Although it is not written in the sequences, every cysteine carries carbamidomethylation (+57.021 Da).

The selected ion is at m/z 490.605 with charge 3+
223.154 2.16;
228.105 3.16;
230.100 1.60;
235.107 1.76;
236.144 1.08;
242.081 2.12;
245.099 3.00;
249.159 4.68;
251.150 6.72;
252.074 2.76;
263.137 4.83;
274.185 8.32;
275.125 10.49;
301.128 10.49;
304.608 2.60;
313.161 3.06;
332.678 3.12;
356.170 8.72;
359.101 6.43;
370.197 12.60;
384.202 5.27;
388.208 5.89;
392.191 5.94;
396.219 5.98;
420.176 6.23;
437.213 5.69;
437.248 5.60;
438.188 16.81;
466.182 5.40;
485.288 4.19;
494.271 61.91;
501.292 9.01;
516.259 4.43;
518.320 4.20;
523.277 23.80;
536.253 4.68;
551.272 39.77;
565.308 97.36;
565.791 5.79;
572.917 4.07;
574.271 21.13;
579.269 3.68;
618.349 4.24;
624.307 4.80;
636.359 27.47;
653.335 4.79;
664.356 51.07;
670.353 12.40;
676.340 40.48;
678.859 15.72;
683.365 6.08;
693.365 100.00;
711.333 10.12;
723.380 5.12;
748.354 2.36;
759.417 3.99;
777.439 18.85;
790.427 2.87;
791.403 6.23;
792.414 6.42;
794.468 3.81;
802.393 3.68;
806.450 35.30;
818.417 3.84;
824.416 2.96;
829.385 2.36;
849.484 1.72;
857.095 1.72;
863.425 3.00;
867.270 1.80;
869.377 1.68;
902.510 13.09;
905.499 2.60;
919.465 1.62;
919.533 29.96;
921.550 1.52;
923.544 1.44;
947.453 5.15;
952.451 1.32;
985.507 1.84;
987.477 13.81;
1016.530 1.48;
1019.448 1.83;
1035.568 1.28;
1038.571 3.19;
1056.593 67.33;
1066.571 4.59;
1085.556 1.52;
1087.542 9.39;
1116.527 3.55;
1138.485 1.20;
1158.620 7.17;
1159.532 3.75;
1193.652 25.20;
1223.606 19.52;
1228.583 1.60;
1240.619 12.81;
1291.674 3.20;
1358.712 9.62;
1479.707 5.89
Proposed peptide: IYHHLLQAGYVR (99%)
PTMs: none
Chemical formula: C69H104N20O16
Calculated monoisotopic mass: 1468.7939 Da
Cleavages seen: 10 of 11
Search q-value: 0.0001
Protein match: Treacle protein (Tcof1, O08784)
Protein positions: 14-25
Measured neutral mass: 1468.793 Da
Residues whose order the peaks leave open: V11-R12
Fragment matches:
  693.37 y6
  565.31 y5
  1056.59 y9
  494.27 y4
  664.36 b5
  676.34 y6-NH3
  551.27 b4
  806.45 y7
  919.53 y8
  636.36 a5
  1193.65 y10
  523.28 a4
  777.44 b6
  438.19 int YHH
  678.86 y11(2+)
  902.51 y8-NH3
  670.35 y11-NH3(2+)
  275.13 int HH
  301.13 int YH
  501.29 int HHLL
  274.19 y2
  251.15 int HL
  388.21 int HHL
  437.25 y3
  263.14 int YV
  249.16 a2
  332.68 b5(2+)
  905.50 b7
  223.15 int HL-CO
  1016.53 b9-NH3

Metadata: The sample originates from Mus musculus. The sample: treatment: proximity-dependent biotinylation of Lima1 interactors; extract: anti-biotin antibody enrichment of biotinylated peptides. Enzymatic digestion was performed using trypsin. Instrument | timsTOF Pro. Charge deconvolution was applied to those fragments whose charge was readable.